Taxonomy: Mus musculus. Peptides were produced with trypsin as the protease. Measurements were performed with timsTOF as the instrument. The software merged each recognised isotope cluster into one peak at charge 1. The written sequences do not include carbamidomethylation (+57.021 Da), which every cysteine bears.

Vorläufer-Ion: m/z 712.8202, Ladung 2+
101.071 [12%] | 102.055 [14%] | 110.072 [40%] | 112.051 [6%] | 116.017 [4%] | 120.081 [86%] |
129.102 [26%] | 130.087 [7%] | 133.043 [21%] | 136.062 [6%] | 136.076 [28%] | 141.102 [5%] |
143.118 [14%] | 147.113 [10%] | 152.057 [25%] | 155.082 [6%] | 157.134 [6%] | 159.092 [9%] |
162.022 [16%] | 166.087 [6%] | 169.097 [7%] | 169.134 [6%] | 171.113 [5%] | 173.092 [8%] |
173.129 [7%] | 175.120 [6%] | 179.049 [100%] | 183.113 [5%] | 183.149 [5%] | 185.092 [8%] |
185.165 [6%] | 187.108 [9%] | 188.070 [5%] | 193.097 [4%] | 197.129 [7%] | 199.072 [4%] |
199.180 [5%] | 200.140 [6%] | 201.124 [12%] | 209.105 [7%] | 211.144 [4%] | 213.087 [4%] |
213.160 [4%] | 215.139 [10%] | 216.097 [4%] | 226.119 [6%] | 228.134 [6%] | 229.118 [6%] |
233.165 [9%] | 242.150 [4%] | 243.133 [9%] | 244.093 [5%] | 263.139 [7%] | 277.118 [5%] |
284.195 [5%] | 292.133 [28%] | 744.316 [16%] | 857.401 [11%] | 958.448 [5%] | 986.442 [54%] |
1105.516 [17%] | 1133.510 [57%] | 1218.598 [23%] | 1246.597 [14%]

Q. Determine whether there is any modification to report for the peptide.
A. No.

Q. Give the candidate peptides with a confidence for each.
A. DVEREDIEFIC
How sure: very high, 99%

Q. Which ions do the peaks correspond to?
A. 102.055 [immonium E], 120.081 [immonium F], 133.043 [immonium C(cam)], 179.049 [y(1)], 187.108 [a(2)], 201.124 [int(VE-CO)], 215.139 [int(IE-CO)], 229.118 [int(VE)], 243.133 [int(IE)], 277.118 [int(EF)], 292.133 [y(2)], 744.316 [b(6)], 857.401 [b(7)], 958.448 [a(8)], 986.442 [b(8)], 1105.516 [a(9)], 1133.510 [b(9)], 1218.598 [a(10)], 1246.597 [b(10)]

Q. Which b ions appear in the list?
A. b6, b7, b8, b9 and b10.

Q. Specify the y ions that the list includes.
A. y1 and y2.